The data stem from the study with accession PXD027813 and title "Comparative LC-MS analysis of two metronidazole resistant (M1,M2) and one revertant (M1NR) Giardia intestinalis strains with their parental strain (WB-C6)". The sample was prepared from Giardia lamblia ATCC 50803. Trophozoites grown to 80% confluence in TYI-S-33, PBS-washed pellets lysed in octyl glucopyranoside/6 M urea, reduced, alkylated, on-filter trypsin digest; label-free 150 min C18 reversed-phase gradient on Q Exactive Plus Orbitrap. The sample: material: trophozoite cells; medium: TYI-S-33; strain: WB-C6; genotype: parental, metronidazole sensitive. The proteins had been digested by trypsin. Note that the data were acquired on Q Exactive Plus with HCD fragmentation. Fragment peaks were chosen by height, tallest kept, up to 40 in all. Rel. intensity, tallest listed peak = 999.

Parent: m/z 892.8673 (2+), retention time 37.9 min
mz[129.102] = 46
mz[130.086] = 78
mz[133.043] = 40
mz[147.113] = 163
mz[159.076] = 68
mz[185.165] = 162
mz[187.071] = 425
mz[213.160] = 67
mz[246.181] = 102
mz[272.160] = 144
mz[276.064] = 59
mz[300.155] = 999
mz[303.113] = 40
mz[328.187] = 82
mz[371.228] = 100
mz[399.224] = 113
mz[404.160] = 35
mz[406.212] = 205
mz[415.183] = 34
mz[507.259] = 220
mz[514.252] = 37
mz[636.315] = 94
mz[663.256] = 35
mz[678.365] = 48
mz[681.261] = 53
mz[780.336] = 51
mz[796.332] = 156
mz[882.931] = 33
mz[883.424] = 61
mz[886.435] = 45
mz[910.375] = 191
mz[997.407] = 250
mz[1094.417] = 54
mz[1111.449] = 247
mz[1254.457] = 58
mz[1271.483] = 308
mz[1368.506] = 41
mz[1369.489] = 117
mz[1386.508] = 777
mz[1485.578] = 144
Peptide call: GELVDC[+57.0215]NSNC[+57.0215]ETC[+57.0215]VK - very strong, 99%
PTMs: carbamidomethylation on C6, carbamidomethylation on C10 and carbamidomethylation on C13
Theoretical neutral mass: 1783.7175 Da
Precursor mass error: +1.4 ppm
Intensity explained: 91%
Cleavages seen: 12 of 14
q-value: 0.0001
Species: Giardia intestinalis
Stretches of unproven order: G1-E2, C10-E11
Marked peaks: 129.102: y1-H2O, 130.086: y1-NH3, 133.043: Imm-C(cam), 147.113: y1, 159.076: a2, 185.165: internal LV-CO, 187.071: b2, 213.160: internal LV, 246.181: y2, 272.160: a3, 276.064: internal DC[+57.0215], 300.155: b3, 328.187: internal LVD, 371.228: a4, 399.224: b4, 406.212: y3, 507.259: y4, 514.252: b5, 796.332: y6, 910.375: y7, 997.407: y8, 1094.417: y9-NH3, 1111.449: y9, 1254.457: y10-NH3, 1271.483: y10, 1368.506: y11-H2O, 1369.489: y11-NH3, 1386.508: y11, 1485.578: y12